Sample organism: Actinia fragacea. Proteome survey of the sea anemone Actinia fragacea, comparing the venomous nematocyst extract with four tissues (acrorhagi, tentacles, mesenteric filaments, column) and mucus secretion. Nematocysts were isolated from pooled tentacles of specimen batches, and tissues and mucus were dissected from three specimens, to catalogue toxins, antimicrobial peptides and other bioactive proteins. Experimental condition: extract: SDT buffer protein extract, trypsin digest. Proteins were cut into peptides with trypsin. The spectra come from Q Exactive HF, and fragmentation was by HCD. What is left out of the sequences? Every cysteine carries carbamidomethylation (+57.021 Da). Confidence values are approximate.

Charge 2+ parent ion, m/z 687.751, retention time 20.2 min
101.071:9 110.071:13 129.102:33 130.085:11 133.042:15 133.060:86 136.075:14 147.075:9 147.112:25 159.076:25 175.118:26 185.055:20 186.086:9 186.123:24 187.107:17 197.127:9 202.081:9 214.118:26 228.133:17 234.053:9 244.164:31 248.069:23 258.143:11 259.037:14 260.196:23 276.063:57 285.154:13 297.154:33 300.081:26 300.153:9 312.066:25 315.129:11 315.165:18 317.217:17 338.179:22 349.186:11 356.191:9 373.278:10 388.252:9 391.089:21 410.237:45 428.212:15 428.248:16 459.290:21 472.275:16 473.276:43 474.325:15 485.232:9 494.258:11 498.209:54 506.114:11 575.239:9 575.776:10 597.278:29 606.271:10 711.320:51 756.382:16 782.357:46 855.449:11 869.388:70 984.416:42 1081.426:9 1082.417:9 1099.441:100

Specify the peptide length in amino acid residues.
11 residues in total.

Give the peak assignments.
y1 (175.12), y2 (338.18), y3 (498.21), y4 (597.28), y5 (711.32), y6 (782.36), y7 (869.39), y8 (984.42), y9 (1099.44), b2 (276.06), b3 (391.09), b4 (506.11), y9-H2O (1081.43), y9-NH3 (1082.42), a2 (248.07), int(ANV) (285.15), imm. C(cam) (133.04), imm. Y (136.08)

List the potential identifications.
DCN[+0.9840]DSANVCYR
P(correct): 99%

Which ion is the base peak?
It is y9 at m/z 1099.441: the last 9 residues (NDSANVCYR), charge 1+.

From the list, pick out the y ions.
y1, y2, y3, y4, y5, y6, y7, y8 and y9.

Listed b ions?
b2, b3 and b4.

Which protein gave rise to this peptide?
Cellular nucleic acid-binding protein-like (LOC116305876, A0A6P8IX35, Actinia tenebrosa), residues 150 to 160.